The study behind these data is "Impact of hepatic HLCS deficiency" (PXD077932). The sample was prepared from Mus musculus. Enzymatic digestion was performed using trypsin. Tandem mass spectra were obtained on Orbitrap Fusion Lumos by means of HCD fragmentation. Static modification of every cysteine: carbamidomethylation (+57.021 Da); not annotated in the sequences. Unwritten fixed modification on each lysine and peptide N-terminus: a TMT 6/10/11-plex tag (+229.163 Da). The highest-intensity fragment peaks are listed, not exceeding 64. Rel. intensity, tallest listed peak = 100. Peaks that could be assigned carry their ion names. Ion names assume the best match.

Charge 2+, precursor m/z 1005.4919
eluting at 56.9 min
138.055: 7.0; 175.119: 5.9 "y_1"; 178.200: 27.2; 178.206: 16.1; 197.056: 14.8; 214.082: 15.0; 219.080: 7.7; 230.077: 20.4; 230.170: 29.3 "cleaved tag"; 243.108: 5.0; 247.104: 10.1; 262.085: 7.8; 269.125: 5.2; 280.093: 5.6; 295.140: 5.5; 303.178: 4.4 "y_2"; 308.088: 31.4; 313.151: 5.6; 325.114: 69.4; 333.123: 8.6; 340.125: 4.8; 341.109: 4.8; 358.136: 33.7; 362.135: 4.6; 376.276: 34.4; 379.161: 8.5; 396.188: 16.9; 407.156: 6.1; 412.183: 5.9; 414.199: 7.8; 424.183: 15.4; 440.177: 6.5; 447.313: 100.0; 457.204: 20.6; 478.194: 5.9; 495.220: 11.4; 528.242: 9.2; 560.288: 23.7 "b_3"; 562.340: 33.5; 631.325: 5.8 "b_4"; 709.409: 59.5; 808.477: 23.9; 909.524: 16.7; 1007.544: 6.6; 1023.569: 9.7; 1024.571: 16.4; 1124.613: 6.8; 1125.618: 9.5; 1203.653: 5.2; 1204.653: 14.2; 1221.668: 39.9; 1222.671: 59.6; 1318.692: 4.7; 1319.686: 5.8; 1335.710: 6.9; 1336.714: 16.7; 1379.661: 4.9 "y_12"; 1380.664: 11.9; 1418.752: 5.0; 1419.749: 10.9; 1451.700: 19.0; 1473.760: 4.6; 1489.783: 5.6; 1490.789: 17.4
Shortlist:
  SQDAPATFAFSPEEQR (confidence 90%)
PTMs: only the fixed ones; Formula: C85[13C]4H133N22[15N]O30; Mass error: -0.0 ppm; Matched intensity: 7%; Bonds covered: 4 of 15; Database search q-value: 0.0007; Protein's organism: Mus musculus; Observed mass: 2008.969 Da; Residues the ladder does not order: S1-D3, P5-E14